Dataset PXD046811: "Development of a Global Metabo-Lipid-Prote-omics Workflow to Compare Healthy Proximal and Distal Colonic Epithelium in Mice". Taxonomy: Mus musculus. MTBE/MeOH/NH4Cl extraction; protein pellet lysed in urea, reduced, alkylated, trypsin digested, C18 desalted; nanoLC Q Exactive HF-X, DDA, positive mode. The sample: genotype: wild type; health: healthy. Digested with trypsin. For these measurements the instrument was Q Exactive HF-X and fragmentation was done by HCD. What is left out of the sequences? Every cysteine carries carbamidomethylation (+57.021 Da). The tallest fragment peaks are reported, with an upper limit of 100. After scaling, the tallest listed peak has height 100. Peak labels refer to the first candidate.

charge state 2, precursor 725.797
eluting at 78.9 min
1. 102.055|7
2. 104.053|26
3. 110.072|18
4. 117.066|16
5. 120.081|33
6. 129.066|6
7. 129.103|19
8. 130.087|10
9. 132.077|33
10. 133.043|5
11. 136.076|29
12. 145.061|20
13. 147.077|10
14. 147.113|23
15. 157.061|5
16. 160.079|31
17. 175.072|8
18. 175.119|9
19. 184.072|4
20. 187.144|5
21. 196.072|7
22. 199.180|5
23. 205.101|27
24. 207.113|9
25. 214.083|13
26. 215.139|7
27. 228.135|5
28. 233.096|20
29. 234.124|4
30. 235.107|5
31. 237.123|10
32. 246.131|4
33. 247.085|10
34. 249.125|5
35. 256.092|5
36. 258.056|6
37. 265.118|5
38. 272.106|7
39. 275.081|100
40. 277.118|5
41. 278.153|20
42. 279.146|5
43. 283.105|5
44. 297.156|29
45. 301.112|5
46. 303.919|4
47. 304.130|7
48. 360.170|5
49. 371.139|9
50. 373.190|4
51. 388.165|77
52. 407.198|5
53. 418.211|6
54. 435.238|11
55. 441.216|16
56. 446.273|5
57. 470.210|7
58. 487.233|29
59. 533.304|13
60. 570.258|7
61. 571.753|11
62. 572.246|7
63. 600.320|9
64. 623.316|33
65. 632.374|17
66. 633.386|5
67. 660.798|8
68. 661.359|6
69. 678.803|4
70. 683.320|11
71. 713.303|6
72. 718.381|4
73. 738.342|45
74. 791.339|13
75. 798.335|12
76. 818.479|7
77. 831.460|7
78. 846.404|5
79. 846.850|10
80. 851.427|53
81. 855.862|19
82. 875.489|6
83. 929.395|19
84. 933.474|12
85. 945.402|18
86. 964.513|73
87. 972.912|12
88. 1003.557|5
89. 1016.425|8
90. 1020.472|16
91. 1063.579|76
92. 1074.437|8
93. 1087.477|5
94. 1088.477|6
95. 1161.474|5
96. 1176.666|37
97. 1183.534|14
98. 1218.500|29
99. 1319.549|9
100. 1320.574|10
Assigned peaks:
ion	m/z
y1 +K	147.113
y2 +M	278.153
y3 +E	407.198
y6 +DFE	798.335
y7 +F	945.402
y8 +E	1074.437
y9 +S	1161.474
y10 +G	1218.500
y11 +T	1319.549
b2 +MT	233.096
y1-H2O	129.103
y1-NH3	130.087
b3-H2O	272.106
a2	205.101
imm(E)	102.055
imm(M)	104.053
imm(F)	120.081
Suggested sequence: MTGSEFDFEEMK
Estimated probability: 99%
PTMs: none
Chemical formula: C62H91N13O23S2
Monoisotopic mass: 1449.5792 Da
Share of listed intensity explained: 18%
Bond coverage: 9 of 11
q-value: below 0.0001
Taxon: Mus musculus
Residues the ladder does not order: D7-E9
Further peaks fit a co-eluting peptide: GSSSFECTHYSSYLEYMK/3 at m/z 725.97, with b2 145.061, y3 441.216, y4 570.258, y6 846.404, y8 1020.472, y9 1183.534